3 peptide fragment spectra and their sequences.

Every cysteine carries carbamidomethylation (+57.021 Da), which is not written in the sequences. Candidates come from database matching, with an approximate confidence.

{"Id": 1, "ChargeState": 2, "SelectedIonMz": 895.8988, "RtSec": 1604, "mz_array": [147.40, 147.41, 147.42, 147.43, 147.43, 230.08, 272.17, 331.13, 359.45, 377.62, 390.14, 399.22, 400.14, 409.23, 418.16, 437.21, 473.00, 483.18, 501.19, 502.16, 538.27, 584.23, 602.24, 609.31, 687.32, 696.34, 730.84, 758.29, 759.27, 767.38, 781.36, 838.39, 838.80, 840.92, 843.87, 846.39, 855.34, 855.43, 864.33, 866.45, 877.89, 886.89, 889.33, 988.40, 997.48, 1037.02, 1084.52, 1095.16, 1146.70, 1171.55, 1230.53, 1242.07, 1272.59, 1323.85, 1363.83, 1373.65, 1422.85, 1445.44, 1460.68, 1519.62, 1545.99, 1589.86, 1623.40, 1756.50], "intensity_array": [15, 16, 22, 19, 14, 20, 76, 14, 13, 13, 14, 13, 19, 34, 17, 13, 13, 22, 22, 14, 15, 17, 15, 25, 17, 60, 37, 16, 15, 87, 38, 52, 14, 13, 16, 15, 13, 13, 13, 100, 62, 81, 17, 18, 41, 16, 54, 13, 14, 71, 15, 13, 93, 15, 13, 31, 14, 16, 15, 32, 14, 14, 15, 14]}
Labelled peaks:
b2: 230.08
y2: 272.17
b3: 331.13
b4-18: 400.14
y3: 409.23
b4: 418.16
b5-18: 501.19
y4: 538.27
b6-18: 602.24
y5: 609.31
y13(2+): 687.32
y6: 696.34
y14(2+): 730.84
y7: 767.38
y15(2+): 781.36
y16(2+): 838.39
y8: 866.45
prec-18(2+): 886.89
y9: 997.48
y10: 1084.52
y11: 1171.55
y12: 1272.59
y13: 1373.65
y14: 1460.68
b15: 1519.62
Proposed sequence: DNTSTTSSMVASAEHPR, probability 0.99
Intensity explained: 63%
Bond coverage: 15 of 16
Precursor neutral mass: 1789.783 Da

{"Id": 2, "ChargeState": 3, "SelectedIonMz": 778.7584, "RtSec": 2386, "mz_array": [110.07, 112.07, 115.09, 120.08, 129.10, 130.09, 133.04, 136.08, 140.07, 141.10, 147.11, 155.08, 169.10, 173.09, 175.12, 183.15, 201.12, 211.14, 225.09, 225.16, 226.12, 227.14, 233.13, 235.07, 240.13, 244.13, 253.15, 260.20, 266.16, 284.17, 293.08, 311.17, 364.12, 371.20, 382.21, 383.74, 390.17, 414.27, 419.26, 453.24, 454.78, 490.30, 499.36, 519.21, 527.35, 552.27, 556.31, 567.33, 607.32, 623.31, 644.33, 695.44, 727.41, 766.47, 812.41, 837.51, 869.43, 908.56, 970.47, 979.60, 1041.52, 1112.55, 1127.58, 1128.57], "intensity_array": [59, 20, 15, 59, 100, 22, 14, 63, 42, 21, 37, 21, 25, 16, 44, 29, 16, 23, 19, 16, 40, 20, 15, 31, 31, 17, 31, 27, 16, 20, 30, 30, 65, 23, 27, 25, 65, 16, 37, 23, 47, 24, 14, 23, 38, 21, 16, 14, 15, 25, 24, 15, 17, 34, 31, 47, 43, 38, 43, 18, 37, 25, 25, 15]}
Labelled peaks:
Imm-H: 110.07
y1-18: 129.10
y1-17: 130.09
Imm-C(cam): 133.04
y1: 147.11
internal GPA: 226.12
internal PAA: 240.13
internal AAT: 244.13
y2: 284.17
internal PAAA: 311.17
y3: 371.20
internal PAAAA: 382.21
b8(2+): 383.74
b4: 414.27
b9(2+): 419.26
internal PAAAAA: 453.24
b10(2+): 454.78
b11(2+): 490.30
a5: 499.36
b5: 527.35
b13-18(2+): 567.33
y5: 644.33
b7: 695.44
b8: 766.47
y7: 812.41
b9: 837.51
y8: 869.43
b10: 908.56
y9: 970.47
b11: 979.60
y10: 1041.52
y11: 1112.55
Proposed sequence: KTALLPAAAAAATAAATGPACLSHK, probability 0.99
Intensity explained: 54%
Bond coverage: 16 of 24
Precursor neutral mass: 2333.253 Da

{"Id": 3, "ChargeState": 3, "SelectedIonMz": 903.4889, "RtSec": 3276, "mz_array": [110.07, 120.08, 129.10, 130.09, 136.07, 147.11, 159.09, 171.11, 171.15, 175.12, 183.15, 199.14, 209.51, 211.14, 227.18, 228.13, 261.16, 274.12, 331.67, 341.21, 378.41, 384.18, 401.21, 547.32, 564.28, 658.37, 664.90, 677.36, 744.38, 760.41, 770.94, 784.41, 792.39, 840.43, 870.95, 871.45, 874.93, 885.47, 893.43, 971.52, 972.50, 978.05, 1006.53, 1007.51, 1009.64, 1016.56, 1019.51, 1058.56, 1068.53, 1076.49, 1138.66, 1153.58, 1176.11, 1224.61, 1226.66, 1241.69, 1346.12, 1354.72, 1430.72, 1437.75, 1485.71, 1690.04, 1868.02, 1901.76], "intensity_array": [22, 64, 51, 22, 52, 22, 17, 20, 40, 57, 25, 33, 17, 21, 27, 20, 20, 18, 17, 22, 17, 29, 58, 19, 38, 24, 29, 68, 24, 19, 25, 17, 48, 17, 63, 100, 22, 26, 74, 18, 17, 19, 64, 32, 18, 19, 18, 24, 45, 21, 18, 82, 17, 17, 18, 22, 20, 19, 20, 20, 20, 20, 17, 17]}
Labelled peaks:
Imm-F: 120.08
Imm-Y: 136.07
a2: 171.15
y1: 175.12
b2: 199.14
internal GLG: 228.13
y3-17: 384.18
y3: 401.21
y4: 564.28
y5: 677.36
y6: 792.39
y7: 893.43
y8: 1006.53
b20(2+): 1016.56
y9: 1153.58
b13: 1241.69
prec(2+): 1354.72
Proposed sequence: VVGESGLGKSTLINSLFLTDLYPER, probability 0.90
Intensity explained: 41%
Bond coverage: 10 of 24
Precursor neutral mass: 2707.445 Da

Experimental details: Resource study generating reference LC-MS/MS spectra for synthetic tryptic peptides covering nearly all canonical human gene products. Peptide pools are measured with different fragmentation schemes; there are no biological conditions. Peptide fragmentation: HCD. These are synthetic peptides, not a digest.